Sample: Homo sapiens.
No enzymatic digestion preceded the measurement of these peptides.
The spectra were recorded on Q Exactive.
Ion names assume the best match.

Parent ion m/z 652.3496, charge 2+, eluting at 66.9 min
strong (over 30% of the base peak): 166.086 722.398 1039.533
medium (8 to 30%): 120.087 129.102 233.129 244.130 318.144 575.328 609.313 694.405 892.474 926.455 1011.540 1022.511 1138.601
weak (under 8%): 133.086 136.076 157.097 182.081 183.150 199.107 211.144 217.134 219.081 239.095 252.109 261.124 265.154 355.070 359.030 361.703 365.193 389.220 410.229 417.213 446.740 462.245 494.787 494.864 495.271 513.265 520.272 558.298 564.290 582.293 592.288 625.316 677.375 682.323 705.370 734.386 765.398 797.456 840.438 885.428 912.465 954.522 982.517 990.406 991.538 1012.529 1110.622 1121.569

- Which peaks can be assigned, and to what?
  166.09 = y1 +F, 265.15 = y2 +V, 582.29 = y5 +PYG, 495.27 = b4, 609.31 = b5 +N, 722.40 = b6 +L, 361.70 = b6²⁺, 410.23 = b7²⁺ +P, 982.52 = b8 +Y, 1039.53 = b9 +G, 520.27 = b9²⁺, 1138.60 = b10 +V, 592.29 = b5-NH3, 705.37 = b6-NH3, 1022.51 = b9-NH3, 1121.57 = b10-NH3, 217.13 = a2, 694.41 = a6, 954.52 = a8, 1011.54 = a9, 129.10 = internal GV-CO, 157.10 = internal GV, 183.15 = internal PI-CO, 211.14 = internal PI, 233.13 = internal PY-CO, 252.11 = internal HN, 261.12 = internal PY, 318.14 = internal PYG, 365.19 = internal IHN, 417.21 = internal PYGV, 462.25 = internal PIHN, 575.33 = internal PIHNL, 136.08 = Imm-Y

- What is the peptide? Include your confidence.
  FPIHNLPYGVF
Match confidence: 99%
Next best: n/a

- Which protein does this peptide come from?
  Fumarylacetoacetase (FAH, P16930), residues 12 to 22.

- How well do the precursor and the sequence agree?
  Calculation gives m/z 652.3453, hence an error of +6.6 ppm.